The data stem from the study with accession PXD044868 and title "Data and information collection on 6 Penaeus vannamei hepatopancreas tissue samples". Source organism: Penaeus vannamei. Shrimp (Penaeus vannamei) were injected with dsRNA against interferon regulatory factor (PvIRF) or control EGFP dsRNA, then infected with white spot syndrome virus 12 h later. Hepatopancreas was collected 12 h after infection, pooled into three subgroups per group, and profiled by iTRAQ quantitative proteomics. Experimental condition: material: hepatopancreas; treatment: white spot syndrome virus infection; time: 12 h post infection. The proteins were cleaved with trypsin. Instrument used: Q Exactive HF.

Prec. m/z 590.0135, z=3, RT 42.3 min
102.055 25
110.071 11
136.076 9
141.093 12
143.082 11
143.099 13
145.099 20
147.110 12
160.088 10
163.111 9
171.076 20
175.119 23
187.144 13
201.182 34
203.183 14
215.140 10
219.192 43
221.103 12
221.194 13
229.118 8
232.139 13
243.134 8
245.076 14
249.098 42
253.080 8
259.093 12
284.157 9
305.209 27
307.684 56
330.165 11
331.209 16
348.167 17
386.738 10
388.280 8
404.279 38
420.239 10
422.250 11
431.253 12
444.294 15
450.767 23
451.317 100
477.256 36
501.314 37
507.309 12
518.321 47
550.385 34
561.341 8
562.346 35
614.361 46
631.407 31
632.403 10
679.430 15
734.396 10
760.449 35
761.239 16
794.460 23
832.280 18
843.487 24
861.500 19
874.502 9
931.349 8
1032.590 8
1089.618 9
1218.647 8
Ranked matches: {"[+304.2054]-VNLETLN[+0.9840]EVK[+304.2054]": 0.99}
Chemical formula: C64[13C]14H134N18[15N]2O25 | Calculated mass: 1767.0239 Da | Mass error: -3.0 ppm | Share of listed intensity explained: 34%
Identified fragments: {"451.32": "y1", "550.39": "y2", "679.43": "y3", "794.46": "y4", "404.28": "b1", "518.32": "b2", "631.41": "b3", "760.45": "b4", "861.50": "b5", "1089.62": "b7", "1218.65": "b8", "331.21": "y3-H2O^2", "843.49": "b5-H2O", "330.17": "internal TLN[+0.9840]", "102.06": "immonium E"}